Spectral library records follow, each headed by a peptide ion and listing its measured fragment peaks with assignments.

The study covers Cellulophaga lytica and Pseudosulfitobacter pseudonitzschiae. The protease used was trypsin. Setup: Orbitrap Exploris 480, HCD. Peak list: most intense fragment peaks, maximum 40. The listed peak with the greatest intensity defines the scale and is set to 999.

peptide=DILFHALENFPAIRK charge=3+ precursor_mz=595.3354
110.072	57	imm. H
120.081	569	imm. F
136.076	33	?
201.123	442	a2
209.104	44	int(HA)
229.119	159	b2
285.136	51	int(FH)
292.698	290	y5++
342.199	56	b3
398.219	57	int(LFH)
416.299	36	y3
456.293	141	?
469.257	49	int(LFHA)
487.334	134	y4
538.776	44	?
565.272	33	?
579.839	33	y10++
584.389	999	y5
598.306	32	?
626.334	67	b5
639.848	35	y11-NH3++
648.366	130	y11++
697.367	125	b6
711.384	46	?
712.350	53	?
721.902	99	y12++
731.459	47	y6
769.927	32	y13-NH3++
778.442	129	y13++
810.450	99	b7
825.430	61	?
845.500	59	y7
939.495	163	b8
974.544	46	y8
979.491	35	?
1025.553	38	?
1053.536	290	b9
1087.625	63	y9
1158.658	79	y10
1200.613	41	b10
How sure: secure, 99%

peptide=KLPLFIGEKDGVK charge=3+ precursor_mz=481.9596
120.081	188	imm. F
129.102	999	y1-H2O
130.086	69	y1-NH3
147.113	125	y1
183.149	247	int(LP-CO)
197.165	136	?
211.144	227	int(LP)
224.177	49	b2-H2O
225.159	46	b2-NH3
242.186	74	b2
303.203	87	y3
333.192	44	?
358.212	212	int(PLF)
366.699	43	y7++
401.565	78	y11+++
418.230	45	y4
423.239	45	y8++
452.324	51	b4
471.296	59	int(LPLF)
472.325	53	?
476.283	99	p-NH3+++
496.774	87	y9++
546.326	65	y5
553.316	73	y10++
563.279	48	?
582.366	56	b5-NH3
586.281	56	?
592.839	56	y11-H2O++
599.389	111	b5
601.366	48	?
601.843	525	y11++
658.385	120	y12++
675.371	46	y6
732.389	470	y7
747.452	70	?
831.453	43	?
832.461	45	?
845.474	210	y8
992.542	301	y9
1105.627	75	y10
How sure: secure, 99%